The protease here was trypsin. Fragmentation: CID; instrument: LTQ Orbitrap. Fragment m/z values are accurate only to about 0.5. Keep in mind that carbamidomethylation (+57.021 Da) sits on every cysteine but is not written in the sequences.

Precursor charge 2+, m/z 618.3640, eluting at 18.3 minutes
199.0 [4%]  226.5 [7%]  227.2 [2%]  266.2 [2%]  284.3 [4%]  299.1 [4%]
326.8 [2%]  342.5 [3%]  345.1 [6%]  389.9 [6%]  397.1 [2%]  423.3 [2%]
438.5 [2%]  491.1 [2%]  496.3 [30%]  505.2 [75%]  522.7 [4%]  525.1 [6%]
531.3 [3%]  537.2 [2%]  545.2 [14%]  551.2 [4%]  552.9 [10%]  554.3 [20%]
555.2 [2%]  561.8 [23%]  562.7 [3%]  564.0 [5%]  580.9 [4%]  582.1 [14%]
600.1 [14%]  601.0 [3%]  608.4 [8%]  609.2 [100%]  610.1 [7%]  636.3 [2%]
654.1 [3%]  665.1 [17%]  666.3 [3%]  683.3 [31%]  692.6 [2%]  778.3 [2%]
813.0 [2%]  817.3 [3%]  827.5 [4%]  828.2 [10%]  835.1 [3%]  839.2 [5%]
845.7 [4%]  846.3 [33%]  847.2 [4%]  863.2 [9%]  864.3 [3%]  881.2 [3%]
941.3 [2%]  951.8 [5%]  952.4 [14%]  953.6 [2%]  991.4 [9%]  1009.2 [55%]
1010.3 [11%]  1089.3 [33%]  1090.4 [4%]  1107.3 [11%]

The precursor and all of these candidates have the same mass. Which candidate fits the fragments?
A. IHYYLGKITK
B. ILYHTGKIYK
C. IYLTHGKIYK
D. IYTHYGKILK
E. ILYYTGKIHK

Option: E; peptide: ILYYTGKIHK.

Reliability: 99%
Fragment assignments: 609.2 = precursor-H2O^2, 505.2 = y8^2, 1009.2 = y8, 1089.3 = b9, 846.3 = y7, 683.3 = y6, 561.8 = y9^2, 665.1 = y6-H2O, 582.1 = y5, 952.4 = b8, 545.2 = b9^2, 1010.3 = y8 iso1, 828.2 = y7-H2O, 552.9 = b4, 991.4 = y8-H2O, 389.9 = b3, 839.2 = b7, 1090.4 = b9 iso1, 847.2 = y7 iso1, 199.0 = a2, 654.1 = b5, 953.6 = b8 iso1, 397.1 = y3